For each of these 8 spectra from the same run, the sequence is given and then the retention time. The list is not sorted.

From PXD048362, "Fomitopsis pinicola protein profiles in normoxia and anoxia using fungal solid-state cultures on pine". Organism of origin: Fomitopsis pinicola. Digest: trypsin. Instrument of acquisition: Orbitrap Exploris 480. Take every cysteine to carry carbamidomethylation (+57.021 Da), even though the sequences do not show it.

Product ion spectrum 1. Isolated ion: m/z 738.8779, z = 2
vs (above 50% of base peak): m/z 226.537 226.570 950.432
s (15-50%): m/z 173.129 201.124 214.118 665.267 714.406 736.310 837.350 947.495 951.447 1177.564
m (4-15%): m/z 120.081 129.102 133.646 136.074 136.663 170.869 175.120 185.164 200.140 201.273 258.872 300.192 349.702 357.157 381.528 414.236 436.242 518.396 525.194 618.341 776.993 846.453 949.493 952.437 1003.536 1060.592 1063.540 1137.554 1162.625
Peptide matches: {"SIVNILTAGECSGR": "high, 99%"}
Fragment assignments:
* 173.129 = a2+
* 175.120 = y1+
* 201.124 = b2+
* 300.192 = b3+
* 414.236 = b4+
* 665.267 = y6+
* 736.310 = y7+
* 837.350 = y8+
* 950.432 = y9+
* 1177.564 = y11+
Recorded at 67.5 min

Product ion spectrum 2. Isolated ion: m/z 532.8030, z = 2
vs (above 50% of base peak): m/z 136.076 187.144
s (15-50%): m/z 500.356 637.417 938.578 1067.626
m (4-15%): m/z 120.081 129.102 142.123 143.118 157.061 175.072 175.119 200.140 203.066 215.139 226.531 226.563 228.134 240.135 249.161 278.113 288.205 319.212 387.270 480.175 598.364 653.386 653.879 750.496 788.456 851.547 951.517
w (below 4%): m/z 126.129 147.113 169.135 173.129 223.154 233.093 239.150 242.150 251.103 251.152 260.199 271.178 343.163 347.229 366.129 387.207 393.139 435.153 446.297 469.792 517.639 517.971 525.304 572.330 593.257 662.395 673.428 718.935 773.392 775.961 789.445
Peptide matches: {"LYDNLVSLK": "high, 99%"}
Fragment assignments:
* 129.102 = y1-H2O+
* 136.076 = imm(Y)
* 147.113 = y1+
* 215.139 = y4-NH3++
* 249.161 = a2+
* 260.199 = y2+
* 343.163 = int. DNL
* 347.229 = y3+
* 393.139 = int. YDN
* 446.297 = y4+
* 673.428 = y6+
* 788.456 = y7+
* 951.517 = y8+
Recorded at 58.6 min

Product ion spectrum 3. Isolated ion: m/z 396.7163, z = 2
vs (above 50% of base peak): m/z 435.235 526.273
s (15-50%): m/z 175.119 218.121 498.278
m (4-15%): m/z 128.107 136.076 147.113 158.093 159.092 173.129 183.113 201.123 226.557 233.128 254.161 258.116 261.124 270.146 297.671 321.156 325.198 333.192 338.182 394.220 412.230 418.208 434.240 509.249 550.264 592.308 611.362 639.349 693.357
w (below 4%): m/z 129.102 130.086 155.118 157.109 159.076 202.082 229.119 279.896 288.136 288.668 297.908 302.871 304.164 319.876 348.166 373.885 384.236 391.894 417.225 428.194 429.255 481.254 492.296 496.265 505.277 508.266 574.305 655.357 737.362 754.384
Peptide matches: {"VTSATWK": "high, 99%"}
Fragment assignments:
* 129.102 = y1-H2O+
* 130.086 = y1-NH3+
* 147.113 = y1+
* 159.092 = imm(W)
* 173.129 = a2+
* 183.113 = b2-H2O+
* 201.123 = b2+
* 270.146 = b3-H2O+
* 333.192 = y2+
* 434.240 = y3+
* 505.277 = y4+
* 592.308 = y5+
* 693.357 = y6+
Apparently also in the isolation window: RPASNIDPYR/3 at m/z 396.88, with y1+ 175.119, b2+ 254.161, b3+ 325.198, y2+ 338.182, b4+ 412.230, y3+ 435.235, b5+ 526.273, y4+ 550.264, b7+ 754.384
Recorded at 18.0 min

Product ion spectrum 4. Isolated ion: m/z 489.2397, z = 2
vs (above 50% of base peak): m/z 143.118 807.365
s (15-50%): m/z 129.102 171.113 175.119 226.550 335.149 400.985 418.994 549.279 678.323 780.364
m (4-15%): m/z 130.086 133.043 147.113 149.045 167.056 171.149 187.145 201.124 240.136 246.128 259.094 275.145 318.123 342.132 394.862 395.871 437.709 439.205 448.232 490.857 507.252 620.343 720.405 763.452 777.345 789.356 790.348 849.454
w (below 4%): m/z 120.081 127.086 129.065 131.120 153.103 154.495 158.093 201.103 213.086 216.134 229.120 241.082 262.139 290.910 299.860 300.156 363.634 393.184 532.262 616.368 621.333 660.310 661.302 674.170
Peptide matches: {"AVEETLCR": "high, 99%"}
Fragment assignments:
* 133.043 = imm(C(cam))
* 143.118 = a2+
* 153.103 = b2-H2O+
* 158.093 = y1-NH3+
* 171.113 = b2+
* 175.119 = y1+
* 201.124 = int. VE-CO
* 229.120 = int. VE
* 241.082 = int. EE-H2O
* 259.094 = int. EE
* 275.145 = y4++
* 300.156 = b3+
* 318.123 = y2-NH3+
* 335.149 = y2+
* 448.232 = y3+
* 549.279 = y4+
* 660.310 = y5-H2O+
* 661.302 = y5-NH3+
* 678.323 = y5+
* 789.356 = y6-H2O+
* 790.348 = y6-NH3+
* 807.365 = y6+
Recorded at 19.9 min

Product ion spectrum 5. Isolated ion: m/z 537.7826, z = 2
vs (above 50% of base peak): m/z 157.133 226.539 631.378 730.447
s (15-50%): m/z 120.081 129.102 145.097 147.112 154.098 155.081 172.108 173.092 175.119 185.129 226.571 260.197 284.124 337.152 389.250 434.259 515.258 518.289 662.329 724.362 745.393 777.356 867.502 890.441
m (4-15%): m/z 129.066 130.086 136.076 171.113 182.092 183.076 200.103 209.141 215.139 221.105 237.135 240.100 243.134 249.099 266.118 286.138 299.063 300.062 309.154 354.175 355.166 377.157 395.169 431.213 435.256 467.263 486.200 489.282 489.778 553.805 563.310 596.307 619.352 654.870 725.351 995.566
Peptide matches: {"AILDFPNER": "high, 99%"}
Fragment assignments:
* 120.081 = imm(F)
* 157.133 = a2+
* 175.119 = y1+
* 185.129 = b2+
* 515.258 = y4+
* 662.329 = y5+
* 777.356 = y6+
* 890.441 = y7+
Apparently also in the isolation window: QATAIEQHVLETLR/3 at m/z 536.96, with b2+ 200.103, y3+ 389.250, y5+ 631.378, y6+ 730.447, y7+ 867.502, y8+ 995.566
Recorded at 57.1 min

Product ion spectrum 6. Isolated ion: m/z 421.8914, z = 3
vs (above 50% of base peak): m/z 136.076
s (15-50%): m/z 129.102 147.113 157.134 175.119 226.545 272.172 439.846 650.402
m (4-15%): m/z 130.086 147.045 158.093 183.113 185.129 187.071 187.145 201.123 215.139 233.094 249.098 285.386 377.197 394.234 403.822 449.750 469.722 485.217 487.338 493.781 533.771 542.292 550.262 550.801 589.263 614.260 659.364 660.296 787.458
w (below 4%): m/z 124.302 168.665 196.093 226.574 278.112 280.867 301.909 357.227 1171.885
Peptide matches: {"YNAQHYALRK": "high, 99%"}
Fragment assignments:
* 129.102 = y1-H2O+
* 130.086 = y1-NH3+
* 136.076 = imm(Y)
* 147.113 = y1+
* 157.134 = int. AL-CO
* 185.129 = int. AL
* 278.112 = b2+
* 394.234 = y6++
* 449.750 = y7-NH3++
* 487.338 = y4+
* 493.781 = y8++
* 542.292 = y9-NH3++
* 550.801 = y9++
* 614.260 = b5+
* 650.402 = y5+
* 787.458 = y6+
Recorded at 13.1 min

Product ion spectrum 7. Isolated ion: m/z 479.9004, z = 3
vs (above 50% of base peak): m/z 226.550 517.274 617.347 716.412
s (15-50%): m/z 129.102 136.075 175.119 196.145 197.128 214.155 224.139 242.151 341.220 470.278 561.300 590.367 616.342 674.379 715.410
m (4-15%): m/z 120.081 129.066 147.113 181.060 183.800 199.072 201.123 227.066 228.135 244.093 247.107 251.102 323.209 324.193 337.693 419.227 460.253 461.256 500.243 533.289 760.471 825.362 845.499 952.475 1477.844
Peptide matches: {"EDQLDYLEEKR": "high, 99%"}
Fragment assignments:
* 136.075 = imm(Y)
* 175.119 = y1+
* 227.066 = b2-H2O+
* 337.693 = y5++
* 419.227 = y6++
* 533.289 = y8++
* 561.300 = y4+
* 674.379 = y5+
* 952.475 = y7+
Apparently also in the isolation window: QLVVGGLDR/2 at m/z 478.78, with b2+ 242.151, b3+ 341.220, y4+ 460.253, y5+ 517.274, y6+ 616.342, y7+ 715.410
Recorded at 39.7 min

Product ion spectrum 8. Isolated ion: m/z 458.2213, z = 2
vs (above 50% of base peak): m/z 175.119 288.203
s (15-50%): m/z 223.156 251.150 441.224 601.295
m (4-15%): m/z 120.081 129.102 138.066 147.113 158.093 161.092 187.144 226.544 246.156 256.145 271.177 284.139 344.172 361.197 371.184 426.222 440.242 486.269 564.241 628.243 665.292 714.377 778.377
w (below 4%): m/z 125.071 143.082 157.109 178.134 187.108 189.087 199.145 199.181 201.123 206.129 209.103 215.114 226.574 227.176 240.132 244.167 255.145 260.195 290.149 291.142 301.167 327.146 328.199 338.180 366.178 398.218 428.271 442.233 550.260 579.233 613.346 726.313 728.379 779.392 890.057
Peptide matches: {"HIDM(ox)DIR": "high, 99%"}
Fragment assignments:
* 157.109 = y1-H2O+
* 158.093 = y1-NH3+
* 175.119 = y1+
* 223.156 = a2+
* 251.150 = b2+
* 271.177 = y2-NH3+
* 288.203 = y2+
* 338.180 = a3+
* 366.178 = b3+
* 426.222 = prec-CH4SO++
* 486.269 = y4-CH4SO+
* 564.241 = b5-CH4SO+
* 601.295 = y5-CH4SO+
* 628.243 = b5+
* 665.292 = y5+
* 714.377 = y6-CH4SO+
* 778.377 = y6+
Recorded at 12.7 min